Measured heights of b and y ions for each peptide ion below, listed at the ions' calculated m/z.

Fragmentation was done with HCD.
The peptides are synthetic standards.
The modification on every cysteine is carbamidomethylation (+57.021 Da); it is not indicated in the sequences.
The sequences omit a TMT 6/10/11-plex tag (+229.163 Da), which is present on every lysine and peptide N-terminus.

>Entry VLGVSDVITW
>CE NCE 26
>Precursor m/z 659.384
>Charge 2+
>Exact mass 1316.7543
#Peak m/z	Relative intensity	Ion
205.097	22	y1
306.145	62	y2
419.229	3	y3
442.323	2	b2
499.344	2	b3
598.413	9	b4
685.445	4	b5
800.472	50	b6
899.540	90	b7
1012.624	100	b8
1113.672	22	b9
$$$$

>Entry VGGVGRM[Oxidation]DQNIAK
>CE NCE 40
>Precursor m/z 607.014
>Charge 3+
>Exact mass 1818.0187
#Peak m/z	Relative intensity	Ion
329.239	30	b1
376.276	100	y1
378.240	23	b6(2+)
386.260	14	b2
443.282	20	b3
447.313	95	y2
509.271	18	b8(2+)
542.350	41	b4
560.397	34	y3
599.371	23	b5
674.440	25	y4
802.498	48	y5
917.525	18	y6
1064.561	5	y7
$$$$

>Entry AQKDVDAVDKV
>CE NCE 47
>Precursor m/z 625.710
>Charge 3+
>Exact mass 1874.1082
#Peak m/z	Relative intensity	Ion
301.207	36	b1
393.766	5	b3(2+)
429.266	26	b2
451.279	83	b4(2+)
475.344	83	y2
500.813	6	b5(2+)
558.327	100	b6(2+)
590.371	25	y3
593.845	18	b7(2+)
689.440	12	y4
700.893	16	b9(2+)
760.477	26	y5
875.504	15	y6
901.551	14	b4
974.572	6	y7
1115.646	15	b6
1186.683	5	b7
$$$$

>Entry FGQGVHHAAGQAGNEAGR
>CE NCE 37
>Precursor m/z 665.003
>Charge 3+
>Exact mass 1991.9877
#Peak m/z	Relative intensity	Ion
175.119	12	y1
303.178	18	y3
377.239	6	b1
428.237	39	b6(2+)
432.220	4	y4
496.767	52	b7(2+)
532.285	47	b8(2+)
562.319	7	b3
567.804	18	b9(2+)
569.771	42	y12(2+)
596.315	7	b10(2+)
603.284	15	y6
619.340	45	b4
638.300	12	y13(2+)
660.344	9	b11(2+)
674.322	24	y7
695.862	4	b12(2+)
718.409	89	b5
724.373	5	b13(2+)
781.395	4	b14(2+)
802.380	10	y8
845.916	4	b15(2+)
855.467	100	b6
859.402	52	y9
930.439	98	y10
1001.476	92	y11
1138.535	19	y12
$$$$

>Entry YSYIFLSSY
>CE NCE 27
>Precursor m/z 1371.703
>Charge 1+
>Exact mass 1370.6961
#Peak m/z	Relative intensity	Ion
393.234	10	b1
480.266	11	b2
643.329	36	b3
756.413	78	b4
903.481	87	b5
1016.565	100	b6
1103.597	55	b7
1190.630	43	b8
$$$$

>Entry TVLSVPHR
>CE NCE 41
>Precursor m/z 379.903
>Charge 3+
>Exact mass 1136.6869
#Peak m/z	Relative intensity	Ion
156.593	3	y2(2+)
175.119	93	y1
205.119	13	y3(2+)
312.178	31	y2
331.218	79	b1
409.231	63	y3
430.286	100	b2
508.299	3	y4
543.370	51	b3
595.331	8	y5
630.402	16	b4
$$$$

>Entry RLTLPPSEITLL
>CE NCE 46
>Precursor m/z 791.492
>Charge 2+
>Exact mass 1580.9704
#Peak m/z	Relative intensity	Ion
132.102	4	y1
245.186	18	y2
386.271	38	b1
454.300	37	b6(2+)
497.816	59	b7(2+)
499.355	10	b2
562.337	100	b8(2+)
600.403	32	b3
618.879	5	b9(2+)
713.487	58	b4
810.540	3	b5
994.625	16	b7
1123.667	41	b8
$$$$

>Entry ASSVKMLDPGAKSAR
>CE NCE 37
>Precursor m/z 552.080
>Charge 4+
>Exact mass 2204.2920
#Peak m/z	Relative intensity	Ion
175.119	3	y1
301.207	1	b1
458.282	100	y7(2+)
466.302	3	b5(2+)
531.823	2	b6(2+)
588.365	1	b7(2+)
645.878	40	b8(2+)
758.434	1	b11(2+)
$$$$